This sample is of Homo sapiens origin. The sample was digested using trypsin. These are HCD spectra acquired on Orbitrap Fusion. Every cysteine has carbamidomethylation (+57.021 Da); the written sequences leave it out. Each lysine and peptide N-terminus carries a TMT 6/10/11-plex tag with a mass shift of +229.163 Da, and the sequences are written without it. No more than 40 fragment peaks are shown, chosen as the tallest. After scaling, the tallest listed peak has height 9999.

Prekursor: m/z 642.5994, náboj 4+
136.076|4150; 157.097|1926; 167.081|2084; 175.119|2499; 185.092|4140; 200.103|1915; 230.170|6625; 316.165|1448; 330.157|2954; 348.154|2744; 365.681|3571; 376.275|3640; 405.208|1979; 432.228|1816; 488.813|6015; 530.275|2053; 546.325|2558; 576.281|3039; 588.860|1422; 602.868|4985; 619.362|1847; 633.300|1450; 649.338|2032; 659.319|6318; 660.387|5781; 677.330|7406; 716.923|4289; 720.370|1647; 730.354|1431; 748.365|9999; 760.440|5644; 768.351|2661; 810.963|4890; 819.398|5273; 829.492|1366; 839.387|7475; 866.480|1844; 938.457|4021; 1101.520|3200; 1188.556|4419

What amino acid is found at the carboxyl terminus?
It is lysine (K).

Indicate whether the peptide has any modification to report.
No, none.

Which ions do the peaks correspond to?
376.275 is y1 +K, 619.362 is y3 +NE, 488.813 is y4(2+) +K, 546.325 is y5(2+) +D, 602.868 is y6(2+) +I, 660.387 is y7(2+) +D, 716.923 is y8(2+) +L, 760.440 is y9(2+) +S, 810.963 is y10(2+) +T, 432.228 is b2 +SD, 576.281 is b4 +SG, 677.330 is b5 +T, 748.365 is b6 +A, 819.398 is b7 +A, 866.480 is y11-17(2+), 659.319 is b5-18, 730.354 is b6-18, 649.338 is a5, 720.370 is a6, 200.103 is int. AQ, 230.170 is tag ion

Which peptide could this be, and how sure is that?
SDSGTAAQTSLDIDKNEK
Confidence: 0.99

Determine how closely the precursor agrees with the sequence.
With a calculated m/z of 642.5996, the error comes to -0.4 ppm.

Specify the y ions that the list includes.
y1, y3, y4, y5, y6, y7, y8, y9 and y10.